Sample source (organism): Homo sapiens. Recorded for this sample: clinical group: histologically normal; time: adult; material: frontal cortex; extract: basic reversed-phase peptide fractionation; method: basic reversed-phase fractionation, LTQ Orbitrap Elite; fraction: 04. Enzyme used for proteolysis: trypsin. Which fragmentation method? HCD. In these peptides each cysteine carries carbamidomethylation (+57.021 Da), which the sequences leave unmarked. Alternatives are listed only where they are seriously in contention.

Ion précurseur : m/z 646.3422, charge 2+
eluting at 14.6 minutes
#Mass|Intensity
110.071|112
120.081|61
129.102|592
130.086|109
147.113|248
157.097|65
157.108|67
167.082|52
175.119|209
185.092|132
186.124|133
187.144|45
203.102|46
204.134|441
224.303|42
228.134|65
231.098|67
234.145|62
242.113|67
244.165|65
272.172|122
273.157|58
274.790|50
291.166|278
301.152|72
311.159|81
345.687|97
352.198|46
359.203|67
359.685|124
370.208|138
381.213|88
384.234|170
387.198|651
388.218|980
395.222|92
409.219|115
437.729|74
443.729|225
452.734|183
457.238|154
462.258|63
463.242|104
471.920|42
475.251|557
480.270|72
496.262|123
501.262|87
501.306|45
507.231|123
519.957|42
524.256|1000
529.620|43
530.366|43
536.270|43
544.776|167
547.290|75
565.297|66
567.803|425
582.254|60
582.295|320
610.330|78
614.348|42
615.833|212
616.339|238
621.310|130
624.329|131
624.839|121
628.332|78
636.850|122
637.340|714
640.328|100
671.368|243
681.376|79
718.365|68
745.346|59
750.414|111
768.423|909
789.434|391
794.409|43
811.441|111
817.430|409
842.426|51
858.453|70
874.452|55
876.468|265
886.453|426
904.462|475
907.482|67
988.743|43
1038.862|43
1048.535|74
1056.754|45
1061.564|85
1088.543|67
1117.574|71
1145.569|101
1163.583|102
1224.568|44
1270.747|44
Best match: TERHPPVSPSGK
P(correct): 0.99
Calculated monoisotopic mass: 1290.6680 Da | Mass error: +1.4 ppm | Explained intensity: 70% | From protein: Ankyrin-2 (ANK2, Q01484) | Organism: Homo sapiens | Observed mass: 1290.670 Da | Residues the ladder does not order: T1-E2
Matched peaks:
- imm. H, 110.071
- y1-H2O, 129.102
- y1-NH3, 130.086
- y1, 147.113
- int(SP-CO), 157.097
- int(SP-H2O), 167.082
- int(SP), 185.092
- y2-H2O, 186.124
- a2, 203.102
- y2, 204.134
- b2, 231.098
- int(PSG), 242.113
- y3-H2O, 273.157
- y3, 291.166
- a3, 359.203
- b6++, 359.685
- y4-H2O, 370.208
- int(PPVS), 381.213
- b3, 387.198
- y4, 388.218
- b7++, 409.219
- b8-H2O++, 443.729
- b8++, 452.734
- y5-H2O, 457.238
- y5, 475.251
- a4, 496.262
- b9++, 501.262
- b4-NH3, 507.231
- b4, 524.256
- b10++, 544.776
- int(PPVSPS), 565.297
- b5, 621.310
- p-H2O++, 637.340
- y7, 671.368
- b6, 718.365
- y8-H2O, 750.414
- y8, 768.423
- a7, 789.434
- b7, 817.430
- a8, 876.468
- b8-H2O, 886.453
- b8, 904.462
- b10, 1088.543
- a11, 1117.574
- b11, 1145.569